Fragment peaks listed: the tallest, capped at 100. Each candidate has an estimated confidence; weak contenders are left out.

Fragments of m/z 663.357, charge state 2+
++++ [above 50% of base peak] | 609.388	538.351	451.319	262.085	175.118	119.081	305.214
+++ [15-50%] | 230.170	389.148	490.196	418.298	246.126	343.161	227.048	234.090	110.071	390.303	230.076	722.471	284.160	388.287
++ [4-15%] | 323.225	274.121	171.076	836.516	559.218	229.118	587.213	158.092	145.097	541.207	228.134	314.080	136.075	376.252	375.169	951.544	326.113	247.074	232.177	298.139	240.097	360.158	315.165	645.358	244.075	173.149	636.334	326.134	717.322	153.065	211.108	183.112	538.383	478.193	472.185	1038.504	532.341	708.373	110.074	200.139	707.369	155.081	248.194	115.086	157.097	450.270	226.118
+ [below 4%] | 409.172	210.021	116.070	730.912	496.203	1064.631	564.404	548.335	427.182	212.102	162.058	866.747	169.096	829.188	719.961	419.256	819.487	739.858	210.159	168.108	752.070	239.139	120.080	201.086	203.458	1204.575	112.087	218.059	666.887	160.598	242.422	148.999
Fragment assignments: 451.32 y(1) +K(+304.21); 538.35 y(2) +S; 609.39 y(3) +A; 722.47 y(4) +L; 836.52 y(5) +N; 951.54 y(6) +D; 1064.63 y(7) +L; 262.09 b(2) +TC(+57.02); 375.17 b(3) +L; 490.20 b(4) +D; 717.32 b(6) +NL; 819.49 y(5)-NH3; 244.08 b(2)-H2O; 472.19 b(4)-H2O; 587.21 b(5)-NH3; 234.09 a(2); 343.16 int LDN; 389.15 int C(+57.02)LD; 305.21 cleaved tag
First choice: TC(+57.02)LDNLASK(+304.21)
Estimated probability: 0.99
Other candidates: n/a
Modified residues: carbamidomethylation on C2 and a TMTpro tag on K9; Elemental formula: C49[13C]7H97N13[15N]2O19S; Monoisotopic mass: 1324.6981 Da; Matched intensity: 45%; Bonds covered: 7 of 8; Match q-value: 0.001; Precursor neutral mass: 1324.699 Da; Order not fixed by the main ion series: T1-C2

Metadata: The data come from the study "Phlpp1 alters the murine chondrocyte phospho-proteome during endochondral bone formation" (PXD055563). The sample analysed here came from Mus musculus. The sample: material: chondrocytes; extract: total protein (unenriched); fraction: 07. The sample was digested using trypsin. The mass spectrometer used for acquisition was Orbitrap Fusion Lumos.